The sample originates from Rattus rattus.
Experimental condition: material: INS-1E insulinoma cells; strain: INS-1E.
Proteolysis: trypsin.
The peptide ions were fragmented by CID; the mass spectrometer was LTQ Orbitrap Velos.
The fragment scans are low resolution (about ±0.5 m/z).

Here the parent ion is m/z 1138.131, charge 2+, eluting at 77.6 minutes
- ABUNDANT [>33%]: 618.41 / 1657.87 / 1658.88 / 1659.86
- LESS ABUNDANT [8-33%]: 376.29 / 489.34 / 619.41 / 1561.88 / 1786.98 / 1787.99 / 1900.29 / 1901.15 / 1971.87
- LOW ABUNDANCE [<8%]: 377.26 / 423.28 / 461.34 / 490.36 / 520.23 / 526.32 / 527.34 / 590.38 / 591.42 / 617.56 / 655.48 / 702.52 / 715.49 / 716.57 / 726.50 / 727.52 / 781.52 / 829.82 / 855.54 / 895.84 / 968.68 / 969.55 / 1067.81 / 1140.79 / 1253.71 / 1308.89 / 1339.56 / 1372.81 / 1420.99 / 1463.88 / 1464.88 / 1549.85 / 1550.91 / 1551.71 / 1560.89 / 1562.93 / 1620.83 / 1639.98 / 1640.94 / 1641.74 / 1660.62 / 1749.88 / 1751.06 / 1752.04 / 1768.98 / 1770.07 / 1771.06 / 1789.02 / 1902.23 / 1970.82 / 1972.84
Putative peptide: [+304.2054]-AIEPPPLDAVIEAEHTLR [firm]
Theoretical neutral mass: 2274.2527 Da
Cleavages seen: 11 of 17
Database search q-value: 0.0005
Neutral mass: 2274.247 Da
Assignments:
  1658.88 y15+ isotope
  1657.87 y15+
  618.41 b3+
  376.29 b1+
  489.34 b2+
  1787.99 y16+ isotope
  1901.15 y17+ isotope
  619.41 b3+ isotope
  1786.98 y16+
  1900.29 y17+
  1560.89 y14+
  1770.07 y16-NH3+
  526.32 y4+
  590.38 a3+
  726.50 y6+
  1768.98 y16-H2O+
  1464.88 y13+ isotope
  1640.94 y15-NH3+
  1463.88 y13+
  968.68 y8+
  461.34 a2+
  377.26 b1+ isotope
  1751.06 b14+ isotope
  490.36 b2+ isotope
  1749.88 b14+
  1420.99 b11+
  1549.85 b12+
  1771.06 y16-NH3+ isotope
  855.54 y7+
  715.49 b4+
  1550.91 b12+ isotope
  969.55 y8+ isotope
  527.34 y4+ isotope
  655.48 y5+
  727.52 y6+ isotope
  1253.71 y11+